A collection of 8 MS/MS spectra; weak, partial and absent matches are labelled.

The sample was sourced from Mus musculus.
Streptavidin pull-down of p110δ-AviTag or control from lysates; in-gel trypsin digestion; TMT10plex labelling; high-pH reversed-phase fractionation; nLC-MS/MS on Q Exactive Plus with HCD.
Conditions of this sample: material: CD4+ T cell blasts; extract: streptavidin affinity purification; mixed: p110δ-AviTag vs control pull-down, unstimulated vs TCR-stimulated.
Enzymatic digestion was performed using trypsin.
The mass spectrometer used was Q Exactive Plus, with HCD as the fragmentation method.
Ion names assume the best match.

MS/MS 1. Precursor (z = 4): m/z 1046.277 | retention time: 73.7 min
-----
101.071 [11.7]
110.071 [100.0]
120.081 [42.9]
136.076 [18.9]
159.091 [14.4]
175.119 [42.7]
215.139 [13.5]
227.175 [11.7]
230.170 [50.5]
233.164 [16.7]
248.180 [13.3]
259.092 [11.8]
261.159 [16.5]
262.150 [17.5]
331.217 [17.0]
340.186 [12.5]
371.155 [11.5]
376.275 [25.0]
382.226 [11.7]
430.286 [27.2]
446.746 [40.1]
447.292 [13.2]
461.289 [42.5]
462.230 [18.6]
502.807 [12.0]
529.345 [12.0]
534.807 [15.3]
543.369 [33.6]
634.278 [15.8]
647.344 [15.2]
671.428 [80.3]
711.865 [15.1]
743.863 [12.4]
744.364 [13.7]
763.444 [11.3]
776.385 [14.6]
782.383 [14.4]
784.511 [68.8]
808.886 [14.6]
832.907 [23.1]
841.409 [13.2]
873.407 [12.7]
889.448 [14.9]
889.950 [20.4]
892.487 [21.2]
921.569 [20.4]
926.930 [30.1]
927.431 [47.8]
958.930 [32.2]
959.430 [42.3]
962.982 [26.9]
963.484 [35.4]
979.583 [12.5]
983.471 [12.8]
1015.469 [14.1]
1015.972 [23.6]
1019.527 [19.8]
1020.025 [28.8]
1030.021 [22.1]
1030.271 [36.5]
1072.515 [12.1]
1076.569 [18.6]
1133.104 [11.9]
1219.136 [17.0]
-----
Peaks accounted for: 175.119 -> y1 +R; 763.444 -> y4 +AC[+57.0215]K[+229.1629]; 382.226 -> y4^2+; 892.487 -> y5 +E; 446.746 -> y5^2+; 782.383 -> y11^2+; 832.907 -> y12^2+ +T; 889.448 -> y13^2+ +L; 962.982 -> y14^2+ +F; 1019.527 -> y15^2+ +L; 331.217 -> b1 +[+229.1629]-T; 430.286 -> b2 +V; 543.369 -> b3 +I; 671.428 -> b4 +Q; 784.511 -> b5 +I; 921.569 -> b6 +H; 461.289 -> b6^2+; 534.807 -> b7^2+ +M[+15.9949]; 743.863 -> b10^2+ +C[+57.0215]EE; 958.930 -> b14^2+; 1015.469 -> b15^2+ +L; 215.139 -> int. LT; 227.175 -> int. LL; 233.164 -> int. LF-28; 259.092 -> int. EE; 261.159 -> int. LF; 101.071 -> immonium Q; 110.071 -> immonium H; 120.081 -> immonium F; 230.170 -> whole tag; 744.364 -> b10^2+ iso1; 889.950 -> y13^2+ iso1; 959.430 -> b14^2+ iso1; 963.484 -> y14^2+ iso1; 1015.972 -> b15^2+ iso1; 1020.025 -> y15^2+ iso1
Suggested sequence: [+229.1629]-TVIQIHM[+15.9949]C[+57.0215]EEEEGDLLLFLTGQEEIDEAC[+57.0215]K[+229.1629]R isolated at M+2
Confidence: 0.90
Not ruled out: none close

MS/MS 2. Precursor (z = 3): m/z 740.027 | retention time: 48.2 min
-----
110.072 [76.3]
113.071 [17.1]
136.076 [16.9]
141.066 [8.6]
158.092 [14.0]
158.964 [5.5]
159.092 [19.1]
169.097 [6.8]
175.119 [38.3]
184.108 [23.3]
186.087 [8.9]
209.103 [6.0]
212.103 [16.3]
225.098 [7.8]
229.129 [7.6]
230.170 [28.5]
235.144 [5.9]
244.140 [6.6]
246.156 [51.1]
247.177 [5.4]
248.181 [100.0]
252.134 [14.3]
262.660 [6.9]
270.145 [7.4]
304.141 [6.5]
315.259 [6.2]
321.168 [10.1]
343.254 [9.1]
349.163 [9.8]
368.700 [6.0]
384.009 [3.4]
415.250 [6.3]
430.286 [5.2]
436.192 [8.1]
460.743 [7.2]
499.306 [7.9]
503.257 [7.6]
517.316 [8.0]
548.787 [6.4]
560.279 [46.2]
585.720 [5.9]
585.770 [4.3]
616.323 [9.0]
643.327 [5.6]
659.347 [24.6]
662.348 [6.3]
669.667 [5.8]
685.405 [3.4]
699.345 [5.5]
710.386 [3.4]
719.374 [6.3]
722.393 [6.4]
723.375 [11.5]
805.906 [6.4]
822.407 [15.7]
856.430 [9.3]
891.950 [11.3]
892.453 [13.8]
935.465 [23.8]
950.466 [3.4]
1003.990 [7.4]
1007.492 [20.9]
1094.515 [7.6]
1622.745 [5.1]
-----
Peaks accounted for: 175.119 -> y1 +R; 430.286 -> y3 +VR; 517.316 -> y4 +S; 1007.492 -> b7; 1094.515 -> b8 +S; 158.092 -> y1-17; 499.306 -> y4-18; 230.170 -> whole tag
Suggested sequence: [+229.1629]-MSMPIMSSRGDM[+15.9949]ESVRR isolated at M+3
Confidence: 0.55
Not ruled out: none close

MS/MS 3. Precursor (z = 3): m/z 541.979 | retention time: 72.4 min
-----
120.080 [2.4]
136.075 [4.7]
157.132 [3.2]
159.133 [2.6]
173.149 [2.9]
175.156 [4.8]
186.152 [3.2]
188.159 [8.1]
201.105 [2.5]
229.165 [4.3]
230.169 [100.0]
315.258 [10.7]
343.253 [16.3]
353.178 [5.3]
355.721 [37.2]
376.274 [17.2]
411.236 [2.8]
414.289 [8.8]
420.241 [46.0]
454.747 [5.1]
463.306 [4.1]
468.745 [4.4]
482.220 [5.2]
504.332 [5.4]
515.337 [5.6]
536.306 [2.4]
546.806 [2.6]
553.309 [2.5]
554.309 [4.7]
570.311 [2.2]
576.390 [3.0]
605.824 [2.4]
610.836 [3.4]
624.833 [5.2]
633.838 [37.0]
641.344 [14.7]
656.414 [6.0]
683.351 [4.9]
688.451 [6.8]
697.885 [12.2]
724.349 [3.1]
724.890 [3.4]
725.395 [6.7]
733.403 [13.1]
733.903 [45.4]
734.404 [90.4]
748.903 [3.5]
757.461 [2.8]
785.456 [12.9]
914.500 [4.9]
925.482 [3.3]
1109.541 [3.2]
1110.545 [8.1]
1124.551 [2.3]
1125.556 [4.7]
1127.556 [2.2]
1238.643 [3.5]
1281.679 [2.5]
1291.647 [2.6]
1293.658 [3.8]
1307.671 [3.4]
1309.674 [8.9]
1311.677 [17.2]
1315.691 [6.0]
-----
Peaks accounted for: 376.274 -> y1 +K[+229.1629]; 504.332 -> y2 +Q; 688.451 -> y4 +AL; 420.241 -> y5^2+ +E[+21.9819]; 605.824 -> y8^2+ +ELE; 1281.679 -> y9 +A; 641.344 -> y9^2+; 343.253 -> b1 +[+229.1629]-L; 414.289 -> b2 +A; 656.414 -> b4 +EL; 785.456 -> b5 +E; 411.236 -> y5-18^2+; 315.258 -> a1; 515.337 -> a3; 757.461 -> a5; 536.306 -> precursor-17^3+; 230.169 -> whole tag
Suggested sequence: [+229.1629]-LAELEEALQK[+229.1629] with a sodium ion in place of a proton (+21.982 Da); the site is not settled
Confidence: 0.90
Not ruled out: none close

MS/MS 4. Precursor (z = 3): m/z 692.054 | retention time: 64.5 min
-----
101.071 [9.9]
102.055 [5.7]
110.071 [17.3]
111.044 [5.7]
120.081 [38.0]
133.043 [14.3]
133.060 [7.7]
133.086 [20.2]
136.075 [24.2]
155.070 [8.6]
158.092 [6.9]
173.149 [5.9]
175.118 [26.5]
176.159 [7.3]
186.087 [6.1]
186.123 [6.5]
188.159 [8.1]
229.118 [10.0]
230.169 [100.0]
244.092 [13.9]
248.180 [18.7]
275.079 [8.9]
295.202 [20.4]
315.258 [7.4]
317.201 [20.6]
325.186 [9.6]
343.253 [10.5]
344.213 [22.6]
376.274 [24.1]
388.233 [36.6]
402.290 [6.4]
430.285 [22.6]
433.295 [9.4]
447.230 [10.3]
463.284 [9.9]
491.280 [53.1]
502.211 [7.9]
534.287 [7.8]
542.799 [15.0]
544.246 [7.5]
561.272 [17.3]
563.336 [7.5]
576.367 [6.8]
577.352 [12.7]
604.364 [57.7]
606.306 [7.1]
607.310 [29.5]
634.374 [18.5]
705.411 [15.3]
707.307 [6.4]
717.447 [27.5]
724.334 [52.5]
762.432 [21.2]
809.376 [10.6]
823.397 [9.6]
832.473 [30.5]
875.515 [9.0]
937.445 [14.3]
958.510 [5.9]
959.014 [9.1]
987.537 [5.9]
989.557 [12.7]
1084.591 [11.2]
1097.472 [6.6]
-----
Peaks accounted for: 376.274 -> y1 +K[+229.1629]; 433.295 -> y2 +G; 295.202 -> y3^2+ +R; 388.233 -> y5^2+ +AD; 987.537 -> y7 +PD; 1084.591 -> y8 +P; 542.799 -> y8^2+; 317.201 -> b1 +[+229.1629]-S; 430.285 -> b2 +L; 577.352 -> b3 +F; 634.374 -> b4 +G; 762.432 -> b5 +Q; 875.515 -> b6 +L; 989.557 -> b7 +N; 534.287 -> y8-17^2+; 402.290 -> a2; 325.186 -> int. LNP; 101.071 -> immonium Q; 120.081 -> immonium F; 230.169 -> whole tag
Suggested sequence: [+229.1629]-SLFGQLNPPDADRGK[+229.1629] isolated at M+1
Confidence: 0.99
Not ruled out: none close

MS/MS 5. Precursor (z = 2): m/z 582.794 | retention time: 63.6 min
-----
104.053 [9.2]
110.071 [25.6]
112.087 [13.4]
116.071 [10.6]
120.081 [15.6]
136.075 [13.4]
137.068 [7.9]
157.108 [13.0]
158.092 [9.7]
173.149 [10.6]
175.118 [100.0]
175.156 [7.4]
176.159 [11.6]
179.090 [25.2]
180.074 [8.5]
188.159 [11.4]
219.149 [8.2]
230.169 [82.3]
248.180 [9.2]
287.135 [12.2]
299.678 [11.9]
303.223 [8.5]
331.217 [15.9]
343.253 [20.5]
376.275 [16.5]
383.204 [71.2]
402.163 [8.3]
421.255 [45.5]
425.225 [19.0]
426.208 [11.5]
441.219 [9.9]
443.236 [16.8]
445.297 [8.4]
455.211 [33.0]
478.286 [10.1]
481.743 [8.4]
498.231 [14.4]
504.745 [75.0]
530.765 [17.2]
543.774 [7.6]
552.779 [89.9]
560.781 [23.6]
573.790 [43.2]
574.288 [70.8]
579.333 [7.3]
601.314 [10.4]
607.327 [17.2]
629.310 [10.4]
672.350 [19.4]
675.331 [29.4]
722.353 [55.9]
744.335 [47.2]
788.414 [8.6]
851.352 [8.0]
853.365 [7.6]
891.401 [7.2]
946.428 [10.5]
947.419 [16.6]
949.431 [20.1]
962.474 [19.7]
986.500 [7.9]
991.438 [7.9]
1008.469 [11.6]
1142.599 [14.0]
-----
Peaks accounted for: 175.118 -> y1 +R; 421.255 -> y3 +FV; 331.217 -> b1 +[+229.1629]-T; 478.286 -> b2 +F; 607.327 -> b3 +E; 744.335 -> b4 +D[+21.9819]; 891.401 -> b5 +F; 157.108 -> y1-18; 158.092 -> y1-17; 303.223 -> a1; 579.333 -> a3; 573.790 -> precursor-18^2+; 574.288 -> precursor-17^2+; 112.087 -> immonium R-17; 120.081 -> immonium F; 230.169 -> whole tag
Suggested sequence: [+229.1629]-TFEDFVR with a sodium ion in place of a proton (+21.982 Da); the site is not settled
Confidence: 0.90
Not ruled out: none close

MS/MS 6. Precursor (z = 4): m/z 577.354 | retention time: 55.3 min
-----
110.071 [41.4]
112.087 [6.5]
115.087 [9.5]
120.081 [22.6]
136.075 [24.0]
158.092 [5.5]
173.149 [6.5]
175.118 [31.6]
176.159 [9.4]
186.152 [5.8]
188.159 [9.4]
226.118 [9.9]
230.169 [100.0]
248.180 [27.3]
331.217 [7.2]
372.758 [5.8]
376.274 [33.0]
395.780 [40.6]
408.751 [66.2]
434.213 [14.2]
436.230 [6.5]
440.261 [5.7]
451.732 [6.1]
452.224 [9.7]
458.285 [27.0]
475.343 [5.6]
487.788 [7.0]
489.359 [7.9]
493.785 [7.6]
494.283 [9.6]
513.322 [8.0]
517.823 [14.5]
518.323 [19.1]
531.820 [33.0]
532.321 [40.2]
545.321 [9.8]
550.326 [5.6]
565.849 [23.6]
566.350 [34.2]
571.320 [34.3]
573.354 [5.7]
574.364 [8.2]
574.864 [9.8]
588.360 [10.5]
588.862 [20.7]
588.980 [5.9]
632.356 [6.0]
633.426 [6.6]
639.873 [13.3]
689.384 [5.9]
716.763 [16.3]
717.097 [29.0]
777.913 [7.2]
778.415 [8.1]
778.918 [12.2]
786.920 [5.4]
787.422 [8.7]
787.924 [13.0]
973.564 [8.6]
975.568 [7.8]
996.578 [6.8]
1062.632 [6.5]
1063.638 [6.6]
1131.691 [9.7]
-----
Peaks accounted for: 376.274 -> y1 +K[+229.1629]; 395.780 -> y3^2+ +GK[+229.1629]; 565.849 -> y6^2+ +PQD; 408.751 -> b3^2+ +[+229.1629]-NK[+229.1629]D; 458.285 -> b4^2+ +V; 1062.632 -> b5 +F; 531.820 -> b5^2+; 588.360 -> b6^2+ +I; 120.081 -> immonium F; 230.169 -> whole tag; 532.321 -> b5^2+ iso1; 566.350 -> y6^2+ iso1; 588.862 -> b6^2+ iso1; 1063.638 -> b5 iso1
Suggested sequence: [+229.1629]-NK[+229.1629]DVFIPQDGK[+229.1629]K[+229.1629] isolated at M+1
Confidence: 0.85
Not ruled out: none close

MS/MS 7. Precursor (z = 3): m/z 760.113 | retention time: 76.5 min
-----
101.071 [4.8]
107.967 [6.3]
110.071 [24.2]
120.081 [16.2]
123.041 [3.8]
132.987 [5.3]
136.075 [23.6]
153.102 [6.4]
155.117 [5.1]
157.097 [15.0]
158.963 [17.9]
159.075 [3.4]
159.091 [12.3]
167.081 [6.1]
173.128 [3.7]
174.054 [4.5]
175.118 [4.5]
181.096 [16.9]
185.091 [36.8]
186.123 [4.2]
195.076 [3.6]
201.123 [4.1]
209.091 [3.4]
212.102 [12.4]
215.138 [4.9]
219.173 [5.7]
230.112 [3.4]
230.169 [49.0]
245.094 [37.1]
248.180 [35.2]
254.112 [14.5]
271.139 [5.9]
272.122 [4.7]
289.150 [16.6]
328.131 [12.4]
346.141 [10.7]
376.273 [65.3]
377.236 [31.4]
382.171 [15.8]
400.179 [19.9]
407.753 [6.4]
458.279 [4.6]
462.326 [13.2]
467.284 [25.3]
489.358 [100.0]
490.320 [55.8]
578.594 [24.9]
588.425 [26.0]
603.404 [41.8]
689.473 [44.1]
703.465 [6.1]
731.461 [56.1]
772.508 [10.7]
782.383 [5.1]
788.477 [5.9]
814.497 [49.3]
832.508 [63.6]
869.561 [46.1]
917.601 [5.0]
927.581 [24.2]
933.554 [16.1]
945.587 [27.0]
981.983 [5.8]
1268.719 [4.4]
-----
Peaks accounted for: 376.273 -> y1 +K[+229.1629]; 489.358 -> y2 +L; 588.425 -> y3 +V; 689.473 -> y4 +T; 933.554 -> y6 +PM[+15.9949]; 467.284 -> y6^2+; 377.236 -> b1 +[+229.1629]-F; 490.320 -> b2 +I; 603.404 -> b3 +L; 731.461 -> b4 +Q; 832.508 -> b5 +T; 945.587 -> b6 +I; 772.508 -> y5-64; 869.561 -> y6-64; 458.279 -> y6-18^2+; 814.497 -> b5-18; 927.581 -> b6-18; 462.326 -> a2; 703.465 -> a4; 917.601 -> a6; 157.097 -> int. PS-28; 167.081 -> int. PS-18; 173.128 -> int. TV-28; 185.091 -> int. PS; 201.123 -> int. TV; 212.102 -> int. QT-18; 215.138 -> int. TI; 230.112 -> int. QT; 245.094 -> int. PM[+15.9949]; 254.112 -> int. PSS-18; 272.122 -> int. PSS; 328.131 -> int. PM[+15.9949]T-18; 346.141 -> int. PM[+15.9949]T; 400.179 -> int. PSSQ; 101.071 -> immonium Q; 120.081 -> immonium F; 230.169 -> whole tag
Suggested sequence: [+229.1629]-FILQTIPSSQPM[+15.9949]TVLK[+229.1629] isolated at M+1
Confidence: 0.98
Not ruled out: none close

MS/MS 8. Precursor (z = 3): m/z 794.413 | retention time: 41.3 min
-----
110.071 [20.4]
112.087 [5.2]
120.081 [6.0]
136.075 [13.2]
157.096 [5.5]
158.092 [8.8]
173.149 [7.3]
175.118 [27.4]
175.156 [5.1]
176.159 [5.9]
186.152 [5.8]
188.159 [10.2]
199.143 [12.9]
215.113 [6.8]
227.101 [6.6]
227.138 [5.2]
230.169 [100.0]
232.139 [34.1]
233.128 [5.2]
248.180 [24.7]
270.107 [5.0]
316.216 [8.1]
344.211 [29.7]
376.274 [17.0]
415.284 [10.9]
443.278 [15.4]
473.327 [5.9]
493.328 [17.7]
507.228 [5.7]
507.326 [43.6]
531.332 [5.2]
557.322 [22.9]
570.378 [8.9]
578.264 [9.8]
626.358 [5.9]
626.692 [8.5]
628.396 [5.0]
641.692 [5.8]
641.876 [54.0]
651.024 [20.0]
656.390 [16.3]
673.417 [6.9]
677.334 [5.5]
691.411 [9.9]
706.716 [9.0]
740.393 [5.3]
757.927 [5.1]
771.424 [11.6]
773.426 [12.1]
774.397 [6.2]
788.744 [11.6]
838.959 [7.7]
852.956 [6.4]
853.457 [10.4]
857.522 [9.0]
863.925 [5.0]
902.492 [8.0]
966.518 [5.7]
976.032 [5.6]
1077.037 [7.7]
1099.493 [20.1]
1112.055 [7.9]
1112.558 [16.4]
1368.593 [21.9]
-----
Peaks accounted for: 175.118 -> y1 +R; 232.139 -> y2 +G; 507.228 -> y4 +GW[+31.9898]; 578.264 -> y5 +A; 677.334 -> y6 +V; 1099.493 -> y9 +VC[+57.0215]Y; 1368.593 -> y12 +PGD; 344.211 -> b1 +[+229.1629]-N; 443.278 -> b2 +V; 557.322 -> b3 +N; 656.390 -> b4 +V; 507.326 -> b5^2+ +K[+229.1629]; 641.876 -> b8^2+ +PGD; 691.411 -> b9^2+ +V; 771.424 -> b10^2+ +C[+57.0215]; 852.956 -> b11^2+ +Y; 902.492 -> b12^2+ +V; 966.518 -> b14^2+ +AG; 158.092 -> y1-17; 215.113 -> y2-17; 316.216 -> a1; 415.284 -> a2; 628.396 -> a4; 788.744 -> precursor-17^3+; 270.107 -> int. PGD; 112.087 -> immonium R-17; 136.075 -> immonium Y; 230.169 -> whole tag; 853.457 -> b11^2+ iso1
Suggested sequence: [+229.1629]-NVNVK[+229.1629]PGDVC[+57.0215]YVAGW[+31.9898]GR
Confidence: 0.90
Not ruled out: none close